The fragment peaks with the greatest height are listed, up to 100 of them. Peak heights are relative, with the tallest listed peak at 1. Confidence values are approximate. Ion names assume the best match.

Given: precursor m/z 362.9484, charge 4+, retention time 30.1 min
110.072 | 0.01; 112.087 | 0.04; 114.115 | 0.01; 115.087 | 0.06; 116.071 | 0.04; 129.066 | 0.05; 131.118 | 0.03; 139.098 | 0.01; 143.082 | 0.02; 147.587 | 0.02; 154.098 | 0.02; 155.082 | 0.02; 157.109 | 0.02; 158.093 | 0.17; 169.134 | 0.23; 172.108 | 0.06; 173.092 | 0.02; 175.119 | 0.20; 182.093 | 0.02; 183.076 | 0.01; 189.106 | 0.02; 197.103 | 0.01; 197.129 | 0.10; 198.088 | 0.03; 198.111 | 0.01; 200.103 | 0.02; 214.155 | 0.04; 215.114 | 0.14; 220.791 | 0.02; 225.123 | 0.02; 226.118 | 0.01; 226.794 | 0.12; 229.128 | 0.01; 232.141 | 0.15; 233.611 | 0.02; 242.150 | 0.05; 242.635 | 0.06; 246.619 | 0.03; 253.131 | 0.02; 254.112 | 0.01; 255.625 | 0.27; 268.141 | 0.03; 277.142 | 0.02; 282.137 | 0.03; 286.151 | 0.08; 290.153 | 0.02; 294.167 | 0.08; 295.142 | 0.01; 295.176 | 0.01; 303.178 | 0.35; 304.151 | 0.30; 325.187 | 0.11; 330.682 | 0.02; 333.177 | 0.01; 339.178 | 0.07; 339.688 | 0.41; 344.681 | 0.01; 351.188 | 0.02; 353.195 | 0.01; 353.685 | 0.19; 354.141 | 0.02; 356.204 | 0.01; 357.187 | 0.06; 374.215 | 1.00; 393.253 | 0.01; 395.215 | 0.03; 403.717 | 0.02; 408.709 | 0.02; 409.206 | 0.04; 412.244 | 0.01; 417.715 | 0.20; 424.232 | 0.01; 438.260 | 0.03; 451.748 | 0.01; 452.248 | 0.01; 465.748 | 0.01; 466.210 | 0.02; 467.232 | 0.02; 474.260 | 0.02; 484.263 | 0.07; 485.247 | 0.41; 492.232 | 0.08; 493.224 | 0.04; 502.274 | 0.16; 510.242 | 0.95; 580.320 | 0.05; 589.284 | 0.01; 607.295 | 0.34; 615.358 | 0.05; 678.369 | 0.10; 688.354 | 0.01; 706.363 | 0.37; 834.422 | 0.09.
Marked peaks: y1 +R (175.119), y2 +G (232.141), y3 +A (303.178), y4 +A (374.215), y5 +Q (502.274), y6 +L (615.358), b2 +RH (294.167), b2 2+ (147.587), b3 +T (395.215), b3 2+ (198.111), b4 +D (510.242), b4 2+ (255.625), b5 +P (607.295), b5 2+ (304.151), b6 +V (706.363), b6 2+ (353.685), b7 +Q (834.422), b7 2+ (417.715), b8 2+ +L (474.260), y1-H2O (157.109), y1-NH3 (158.093), y2-NH3 (215.114), y3-NH3 (286.151), y4-H2O (356.204), y4-NH3 (357.187), y5-NH3 (485.247), b2-NH3 (277.142), b3-H2O 2+ (189.106), b4-H2O (492.232), b4-H2O 2+ (246.619), b5-H2O (589.284), b6-H2O (688.354), b6-H2O 2+ (344.681), b7-H2O 2+ (408.709), b7-NH3 2+ (409.206), b8-NH3 2+ (465.748), a6 (678.369), internal-AA-CO (115.087), internal-AG (129.066), internal-AA (143.082), internal-PV-CO (169.134), internal-QA-CO (172.108), internal-PV (197.129), internal-QA (200.103), internal-QL-CO (214.155), internal-QL (242.150), internal-PVQ (325.187), internal-HTD (354.141), imm H (110.072), imm R-NH3 (112.087)
Best candidate: RHTDPVQLQAAGR
Probability correct: 99%
Mods: none
Precursor mass error: +0.1 ppm
Neutral mass: 1447.764 Da
Residues the ladder does not order: R1-H2

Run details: Sample origin: Homo sapiens. Protease for the digest: trypsin. Fragmentation used: HCD.